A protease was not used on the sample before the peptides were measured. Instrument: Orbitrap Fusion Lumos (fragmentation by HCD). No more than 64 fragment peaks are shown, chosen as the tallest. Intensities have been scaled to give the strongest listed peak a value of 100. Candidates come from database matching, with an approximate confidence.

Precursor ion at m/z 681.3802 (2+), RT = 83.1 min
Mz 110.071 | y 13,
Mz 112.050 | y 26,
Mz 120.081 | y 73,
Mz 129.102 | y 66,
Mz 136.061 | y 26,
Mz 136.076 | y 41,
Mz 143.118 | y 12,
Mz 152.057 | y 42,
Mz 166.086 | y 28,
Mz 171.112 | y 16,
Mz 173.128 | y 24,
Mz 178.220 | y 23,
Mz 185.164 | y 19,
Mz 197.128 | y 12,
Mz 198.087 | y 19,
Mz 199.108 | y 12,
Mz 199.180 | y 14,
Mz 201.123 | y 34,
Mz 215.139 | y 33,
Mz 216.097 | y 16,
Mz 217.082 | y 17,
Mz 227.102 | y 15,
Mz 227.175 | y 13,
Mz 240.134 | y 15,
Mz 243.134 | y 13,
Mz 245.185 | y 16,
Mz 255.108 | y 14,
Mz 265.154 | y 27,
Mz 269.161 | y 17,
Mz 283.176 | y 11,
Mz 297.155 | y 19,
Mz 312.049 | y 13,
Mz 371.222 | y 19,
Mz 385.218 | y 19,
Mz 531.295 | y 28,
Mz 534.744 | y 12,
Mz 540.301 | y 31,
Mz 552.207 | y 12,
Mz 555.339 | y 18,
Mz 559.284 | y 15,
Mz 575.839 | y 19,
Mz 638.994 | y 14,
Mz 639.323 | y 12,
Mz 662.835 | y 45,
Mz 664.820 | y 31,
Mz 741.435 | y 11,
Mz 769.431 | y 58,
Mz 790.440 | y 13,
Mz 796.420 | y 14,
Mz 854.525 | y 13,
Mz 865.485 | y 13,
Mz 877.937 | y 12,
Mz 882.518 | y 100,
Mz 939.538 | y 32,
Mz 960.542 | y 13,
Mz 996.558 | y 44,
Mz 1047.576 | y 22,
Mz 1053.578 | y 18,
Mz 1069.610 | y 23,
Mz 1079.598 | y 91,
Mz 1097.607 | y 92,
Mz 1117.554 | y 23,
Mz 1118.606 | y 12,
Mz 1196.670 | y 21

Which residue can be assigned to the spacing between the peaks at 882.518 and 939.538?
The residue mass of glycine (G) is 57.021, which matches the gap of 57.020.

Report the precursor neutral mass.
A neutral mass of 1360.746 Da follows from (m/z − 1.00728) × 2.

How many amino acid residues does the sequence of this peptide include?
Number of residues: 13.

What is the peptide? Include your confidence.
NGTIRNILGGTVF (0.98)

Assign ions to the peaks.
imm F (120.081), LG-CO internal (143.118), y1 (166.086), LG internal (171.112), TV-CO internal (173.128), TI-H2O internal (197.128), GGT-H2O internal (198.087), IL-CO internal (199.180), TV internal (201.123), TI internal (215.139), GGT internal (216.097), IL internal (227.175), b3-H2O (255.108), y2 (265.154), b7(2+) (385.218), b11-H2O(2+) (540.301), b6-NH3 (639.323), a7 (741.435), b7 (769.431), a8 (854.525), b8-NH3 (865.485), b8 (882.518), b9 (939.538), b10 (996.558), a11 (1069.610), b11-H2O (1079.598), b11 (1097.607), b12 (1196.670)

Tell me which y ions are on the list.
y1 and y2.

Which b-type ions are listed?
b7, b8, b9, b10, b11 and b12.

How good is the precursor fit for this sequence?
By calculation the m/z is 681.3804, which means an error of -0.3 ppm.